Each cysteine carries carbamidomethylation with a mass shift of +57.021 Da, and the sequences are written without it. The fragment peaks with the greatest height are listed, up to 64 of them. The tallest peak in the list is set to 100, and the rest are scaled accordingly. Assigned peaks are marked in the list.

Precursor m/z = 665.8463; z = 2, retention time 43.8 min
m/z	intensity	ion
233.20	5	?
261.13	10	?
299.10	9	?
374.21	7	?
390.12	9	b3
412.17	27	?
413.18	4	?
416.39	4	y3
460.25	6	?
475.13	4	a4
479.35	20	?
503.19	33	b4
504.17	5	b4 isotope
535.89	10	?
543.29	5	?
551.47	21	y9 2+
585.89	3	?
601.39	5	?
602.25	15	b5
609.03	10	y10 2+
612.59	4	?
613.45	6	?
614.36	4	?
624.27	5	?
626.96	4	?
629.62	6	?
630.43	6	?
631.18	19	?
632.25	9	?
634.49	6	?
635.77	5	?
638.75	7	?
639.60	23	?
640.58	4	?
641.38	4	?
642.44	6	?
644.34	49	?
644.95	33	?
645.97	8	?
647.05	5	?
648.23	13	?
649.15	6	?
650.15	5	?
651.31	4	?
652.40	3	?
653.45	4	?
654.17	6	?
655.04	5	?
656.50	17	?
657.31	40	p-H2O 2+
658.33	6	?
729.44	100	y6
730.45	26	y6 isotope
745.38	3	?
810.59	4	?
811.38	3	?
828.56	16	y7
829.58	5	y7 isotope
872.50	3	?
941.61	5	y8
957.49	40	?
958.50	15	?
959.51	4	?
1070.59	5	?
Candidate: (+43.01)-ADCLVPSEIRK
Confidence: 0.85
Alternative assignments: none of these [0.15]
Modified residues: carbamylation on the N-terminus; Formula: C55H95N17O19S; Theoretical neutral mass: 1329.6711 Da; Precursor error: +5.2 ppm; Cleavages seen: 6 of 10; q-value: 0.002; Precursor neutral mass: 1329.678 Da; Residues the ladder does not order: P6-E8, I9-K11

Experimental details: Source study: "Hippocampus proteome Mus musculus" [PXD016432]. organism=Mus musculus. Enzymatic digestion was performed using trypsin. Instrument = Orbitrap Fusion ETD; fragmentation = CID. Fragment tolerance: 0.5 m/z.